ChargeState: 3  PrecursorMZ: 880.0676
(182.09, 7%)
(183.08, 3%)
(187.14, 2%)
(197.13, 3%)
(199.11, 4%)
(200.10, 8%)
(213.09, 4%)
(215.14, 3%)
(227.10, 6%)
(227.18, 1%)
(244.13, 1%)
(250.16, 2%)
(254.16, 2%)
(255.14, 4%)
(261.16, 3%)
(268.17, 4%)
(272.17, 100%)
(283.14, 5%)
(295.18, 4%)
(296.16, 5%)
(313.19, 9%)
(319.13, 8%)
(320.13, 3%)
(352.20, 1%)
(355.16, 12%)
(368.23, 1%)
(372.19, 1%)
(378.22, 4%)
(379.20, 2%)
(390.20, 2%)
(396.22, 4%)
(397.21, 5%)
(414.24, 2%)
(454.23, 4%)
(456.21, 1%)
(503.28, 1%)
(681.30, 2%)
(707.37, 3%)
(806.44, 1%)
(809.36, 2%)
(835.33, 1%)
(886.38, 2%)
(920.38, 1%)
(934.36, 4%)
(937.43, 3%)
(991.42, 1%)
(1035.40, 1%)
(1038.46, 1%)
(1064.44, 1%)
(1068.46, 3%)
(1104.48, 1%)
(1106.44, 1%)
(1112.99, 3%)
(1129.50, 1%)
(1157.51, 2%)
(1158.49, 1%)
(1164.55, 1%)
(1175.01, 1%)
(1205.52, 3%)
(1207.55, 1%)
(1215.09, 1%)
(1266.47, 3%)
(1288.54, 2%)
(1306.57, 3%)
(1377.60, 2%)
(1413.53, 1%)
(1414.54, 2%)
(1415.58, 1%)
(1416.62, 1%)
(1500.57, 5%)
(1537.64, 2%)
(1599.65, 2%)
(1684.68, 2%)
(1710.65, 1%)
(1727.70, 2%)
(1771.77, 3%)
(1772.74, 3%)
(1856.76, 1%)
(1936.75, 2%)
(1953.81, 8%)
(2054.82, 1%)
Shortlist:
- QALTPEQVSFC(+57.02)ATHMQQYMDPR, probability 99%
PTMs: carbamidomethylation on C11
Chemical formula: C112H172N32O36S3
Theoretical neutral mass: 2637.1774 Da
Bonds covered: 15 of 21
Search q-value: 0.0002
Order not fixed by the main ion series: Q1-A2, E6-V8, Y18-D20, P21-R22
Fragment matches:
| m/z | ion |
|---|---|
| 182.09 | b2-H2O+ |
| 183.08 | b2-NH3+ |
| 187.14 | int LT-CO |
| 197.13 | int LT-H2O |
| 199.11 | int TP |
| 200.10 | b2+ |
| 215.14 | int LT |
| 227.10 | int PE |
| 254.16 | y2-H2O+ |
| 255.14 | y2-NH3+ |
| 272.17 | y2+ |
| 295.18 | b3-H2O+ |
| 296.16 | b3-NH3+ |
| 313.19 | b3+ |
| 355.16 | int PEQ |
| 396.22 | b4-H2O+ |
| 397.21 | b4-NH3+ |
| 414.24 | b4+ |
| 454.23 | int PEQV |
| 456.21 | int TPEQ |
| 681.30 | y5+ |
| 809.36 | y6+ |
| 886.38 | y14++ |
| 920.38 | y7-NH3+ |
| 937.43 | y7+ |
| 991.42 | y16-NH3++ |
| 1064.44 | y17++ |
| 1068.46 | y8+ |
| 1104.48 | y18-NH3++ |
| 1112.99 | y18++ |
| 1175.01 | b20-H2O++ |
| 1205.52 | y9+ |
| 1288.54 | y10-H2O+ |
| 1306.57 | y10+ |
| 1377.60 | y11+ |
| 1416.62 | b13-NH3+ |
| 1537.64 | y12+ |
| 1684.68 | y13+ |

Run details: Cleavage enzyme: trypsin. For these measurements the instrument was Q Exactive HF and fragmentation was done by HCD.